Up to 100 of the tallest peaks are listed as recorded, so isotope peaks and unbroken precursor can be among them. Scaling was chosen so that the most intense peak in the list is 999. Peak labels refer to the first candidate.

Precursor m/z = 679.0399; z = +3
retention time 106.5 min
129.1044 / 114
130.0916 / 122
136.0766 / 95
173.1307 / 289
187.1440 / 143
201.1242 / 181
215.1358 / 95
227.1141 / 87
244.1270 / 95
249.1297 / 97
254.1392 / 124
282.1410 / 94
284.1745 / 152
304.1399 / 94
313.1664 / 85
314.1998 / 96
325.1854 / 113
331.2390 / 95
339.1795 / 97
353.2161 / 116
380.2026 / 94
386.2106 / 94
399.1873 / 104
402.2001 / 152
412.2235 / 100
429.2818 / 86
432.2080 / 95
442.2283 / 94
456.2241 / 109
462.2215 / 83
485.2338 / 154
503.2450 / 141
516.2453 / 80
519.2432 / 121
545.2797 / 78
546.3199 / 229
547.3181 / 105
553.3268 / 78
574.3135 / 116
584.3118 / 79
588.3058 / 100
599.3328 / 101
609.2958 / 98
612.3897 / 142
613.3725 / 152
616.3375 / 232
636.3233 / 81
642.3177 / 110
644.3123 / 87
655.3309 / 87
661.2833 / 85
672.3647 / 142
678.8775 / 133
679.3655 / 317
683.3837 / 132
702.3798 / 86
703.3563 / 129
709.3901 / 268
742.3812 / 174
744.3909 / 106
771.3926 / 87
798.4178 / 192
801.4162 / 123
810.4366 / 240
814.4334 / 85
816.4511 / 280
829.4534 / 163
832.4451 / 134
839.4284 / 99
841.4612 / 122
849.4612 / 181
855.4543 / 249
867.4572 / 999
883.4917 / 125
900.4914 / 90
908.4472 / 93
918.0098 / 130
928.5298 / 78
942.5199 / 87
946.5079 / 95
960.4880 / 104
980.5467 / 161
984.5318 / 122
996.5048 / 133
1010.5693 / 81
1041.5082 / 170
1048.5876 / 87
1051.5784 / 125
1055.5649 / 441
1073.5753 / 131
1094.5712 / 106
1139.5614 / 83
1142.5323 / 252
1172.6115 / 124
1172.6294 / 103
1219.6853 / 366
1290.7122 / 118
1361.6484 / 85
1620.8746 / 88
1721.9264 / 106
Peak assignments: 129.1044 (y(1)-18); 136.0766 (imm. Y); 173.1307 (a(2)); 201.1242 (b(2)); 331.2390 (y(3)); 402.2001 (int. SDKA); 412.2235 (int. DKAP); 432.2080 (int. TSDK); 546.3199 (y(5)); 547.3181 (y(5)+i); 709.3901 (y(6)); 810.4366 (y(7)); 816.4511 (b(8)); 849.4612 (y(8)-18); 867.4572 (y(8)); 918.0098 (y(18)(2+)); 980.5467 (y(9)); 984.5318 (b(10)); 1051.5784 (y(10)); 1055.5649 (b(11)); 1219.6853 (y(12)); 1290.7122 (y(13)); 1620.8746 (y(16)); 1721.9264 (y(17))
Possible identities:
  TVITSDKAPAAIGTYSQAIK: 99%
Elemental formula: C90H151N23O30 | Bonds covered: 12 of 19 | Observed mass: 2034.098 Da | Order taken from the database: T1-V2, S5-K7, P9-A10, S16-Q17, A18-K20

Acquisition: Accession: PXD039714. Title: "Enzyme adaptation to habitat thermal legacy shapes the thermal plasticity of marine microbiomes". Sample conditions: organism: marine sediment microbial community; material: marine sediment proteome. Cleavage enzyme: trypsin. Analysis was carried out on TripleTOF 5600.